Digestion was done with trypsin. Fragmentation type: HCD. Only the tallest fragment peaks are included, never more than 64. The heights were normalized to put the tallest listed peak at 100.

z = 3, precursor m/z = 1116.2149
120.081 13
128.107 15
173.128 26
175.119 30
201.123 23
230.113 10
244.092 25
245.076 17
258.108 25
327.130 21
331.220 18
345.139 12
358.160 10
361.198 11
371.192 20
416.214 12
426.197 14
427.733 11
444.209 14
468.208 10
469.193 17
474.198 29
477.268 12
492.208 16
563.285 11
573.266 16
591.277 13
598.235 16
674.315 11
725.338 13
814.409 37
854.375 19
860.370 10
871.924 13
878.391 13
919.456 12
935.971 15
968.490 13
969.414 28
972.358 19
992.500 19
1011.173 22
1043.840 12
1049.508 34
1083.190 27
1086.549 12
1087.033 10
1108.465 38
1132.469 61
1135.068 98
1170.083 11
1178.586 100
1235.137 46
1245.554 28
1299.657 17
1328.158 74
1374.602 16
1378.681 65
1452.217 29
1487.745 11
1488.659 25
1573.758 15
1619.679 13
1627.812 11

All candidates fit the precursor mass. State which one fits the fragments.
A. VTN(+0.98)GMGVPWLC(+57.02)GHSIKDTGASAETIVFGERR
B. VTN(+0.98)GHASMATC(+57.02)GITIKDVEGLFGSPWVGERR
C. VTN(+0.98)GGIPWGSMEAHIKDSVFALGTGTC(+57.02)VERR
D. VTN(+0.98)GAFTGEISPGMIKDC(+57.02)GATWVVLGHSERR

Final answer: D, VTN(+0.98)GAFTGEISPGMIKDC(+57.02)GATWVVLGHSERR. Count the b and y ions that match: 5 for A, 5 for B, 5 for C and 23 for D.

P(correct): 98%
Assigned peaks: 120.081 [imm F]; 173.128 [a_2]; 175.119 [y_1]; 201.123 [b_2]; 230.113 [int GAT]; 244.092 [int N(+0.98)GA]; 331.220 [y_2]; 345.139 [int TN(+0.98)GA]; 371.192 [y_6++]; 416.214 [a_5]; 426.197 [b_5-H2O]; 427.733 [y_7++]; 444.209 [b_5]; 477.268 [y_8++]; 563.285 [a_6]; 573.266 [b_6-H2O]; 591.277 [b_6]; 674.315 [b_7-H2O]; 814.409 [y_14++]; 860.370 [b_9-H2O]; 871.924 [y_15++]; 878.391 [b_9]; 935.971 [y_16++]; 1011.173 [y_28+++]; 1049.508 [y_29+++]; 1083.190 [y_30+++]; 1086.549 [y_19++]; 1135.068 [y_20++]; 1170.083 [y_21-NH3++]; 1178.586 [y_21++]; 1235.137 [y_22++]; 1299.657 [y_23++]; 1328.158 [y_24++]; 1378.681 [y_25++]; 1452.217 [y_26++]; 1487.745 [y_27++]; 1573.758 [y_29++]; 1627.812 [y_14]